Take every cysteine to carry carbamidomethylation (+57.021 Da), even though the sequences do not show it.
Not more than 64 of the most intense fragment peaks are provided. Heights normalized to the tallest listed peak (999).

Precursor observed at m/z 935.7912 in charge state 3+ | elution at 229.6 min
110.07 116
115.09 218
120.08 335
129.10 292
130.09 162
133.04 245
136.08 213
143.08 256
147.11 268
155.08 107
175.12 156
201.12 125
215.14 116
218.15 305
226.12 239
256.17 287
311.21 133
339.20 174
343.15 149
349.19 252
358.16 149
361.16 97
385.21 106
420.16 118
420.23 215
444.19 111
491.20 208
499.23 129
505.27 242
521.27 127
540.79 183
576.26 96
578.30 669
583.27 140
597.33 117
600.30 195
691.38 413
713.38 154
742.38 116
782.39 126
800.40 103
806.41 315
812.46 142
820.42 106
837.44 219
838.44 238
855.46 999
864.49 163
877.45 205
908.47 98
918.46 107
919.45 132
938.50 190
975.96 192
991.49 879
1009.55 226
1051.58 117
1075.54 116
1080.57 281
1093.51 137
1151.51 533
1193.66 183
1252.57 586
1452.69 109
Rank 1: (+43.01)-VLEDNKLPGAICSLTCGGADIGTAMAK, 0.99
Monoisotopic mass: 2804.3507 Da | Error: +0.4 ppm | Intensity explained: 74% | From protein: Alpha-aminoadipic semialdehyde dehydrogenase (ALDH7A1, P49419) | Organism: Homo sapiens | Neutral mass: 2804.352 Da
Explained peaks: {"a(1)": 115.09, "y(1)-H2O": 129.10, "y(1)-NH3": 130.09, "immonium C(cam)": 133.04, "b(1)": 143.08, "y(1)": 147.11, "int PG": 155.08, "y(2)-NH3": 201.12, "int LT": 215.14, "y(2)": 218.15, "int PGA": 226.12, "b(2)": 256.17, "int LPGA": 339.20, "int ICS-H2O": 343.15, "y(3)": 349.19, "int LED": 358.16, "int ICS": 361.16, "b(3)": 385.21, "y(4)": 420.23, "int PGAIC": 499.23, "b(9)²⁺": 505.27, "y(5)": 521.27, "b(10)²⁺": 540.79, "y(12)²⁺": 576.26, "y(6)": 578.30, "b(11)²⁺": 597.33, "y(7)": 691.38, "b(6)": 742.38, "y(8)": 806.41, "b(7)-H2O": 837.44, "b(7)-NH3": 838.44, "b(7)": 855.46, "y(9)": 877.45, "y(20)²⁺": 975.96, "y(11)": 991.49, "b(10)": 1080.57, "y(12)": 1151.51, "b(11)": 1193.66, "y(13)": 1252.57, "y(15)": 1452.69}

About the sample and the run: Sample from Homo sapiens. Sample conditions: material: cell line; strain: SNU119. Digestion: trypsin. These are HCD spectra.